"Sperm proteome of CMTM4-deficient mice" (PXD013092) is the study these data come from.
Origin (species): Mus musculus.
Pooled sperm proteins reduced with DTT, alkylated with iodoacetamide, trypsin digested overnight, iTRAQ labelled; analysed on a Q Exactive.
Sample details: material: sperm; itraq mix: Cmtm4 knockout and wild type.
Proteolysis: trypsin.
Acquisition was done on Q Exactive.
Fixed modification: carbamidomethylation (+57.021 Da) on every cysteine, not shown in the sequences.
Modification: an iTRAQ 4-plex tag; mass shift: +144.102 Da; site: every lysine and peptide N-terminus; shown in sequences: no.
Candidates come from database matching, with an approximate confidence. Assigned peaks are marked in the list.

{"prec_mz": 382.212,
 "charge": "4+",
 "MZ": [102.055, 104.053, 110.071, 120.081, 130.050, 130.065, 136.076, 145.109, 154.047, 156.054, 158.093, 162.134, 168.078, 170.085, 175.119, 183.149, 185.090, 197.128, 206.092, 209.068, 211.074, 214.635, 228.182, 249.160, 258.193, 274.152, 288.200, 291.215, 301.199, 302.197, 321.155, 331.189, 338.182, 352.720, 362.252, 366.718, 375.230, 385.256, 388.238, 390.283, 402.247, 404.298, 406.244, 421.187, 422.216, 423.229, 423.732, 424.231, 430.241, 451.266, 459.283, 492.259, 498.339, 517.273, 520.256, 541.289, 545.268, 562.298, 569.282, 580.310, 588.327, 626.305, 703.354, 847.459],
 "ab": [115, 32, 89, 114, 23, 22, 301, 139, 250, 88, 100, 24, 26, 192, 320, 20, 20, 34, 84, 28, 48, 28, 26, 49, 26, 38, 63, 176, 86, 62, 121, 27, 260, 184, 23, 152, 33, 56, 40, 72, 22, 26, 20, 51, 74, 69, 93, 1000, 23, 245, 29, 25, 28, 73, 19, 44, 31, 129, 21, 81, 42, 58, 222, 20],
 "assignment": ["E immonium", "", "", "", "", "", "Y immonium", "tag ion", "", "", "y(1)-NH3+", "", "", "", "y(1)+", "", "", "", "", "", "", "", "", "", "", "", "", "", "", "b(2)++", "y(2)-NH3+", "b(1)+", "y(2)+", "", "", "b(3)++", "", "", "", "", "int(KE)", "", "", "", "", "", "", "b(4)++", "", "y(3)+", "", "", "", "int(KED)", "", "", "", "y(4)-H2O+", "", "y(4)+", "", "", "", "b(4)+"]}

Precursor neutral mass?
A neutral mass of 1524.819 Da follows from (m/z − 1.00728) × 4.

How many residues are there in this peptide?
Residues: 9.

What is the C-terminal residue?
Arginine, i.e. R.

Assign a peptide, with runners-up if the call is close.
WKEDVELYR (0.99)

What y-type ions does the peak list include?
y1, y2, y3 and y4.

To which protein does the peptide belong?
Apolipoprotein A-I (Apoa1, Q00623), residues 131 to 139.

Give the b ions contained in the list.
b1, b2, b3 and b4.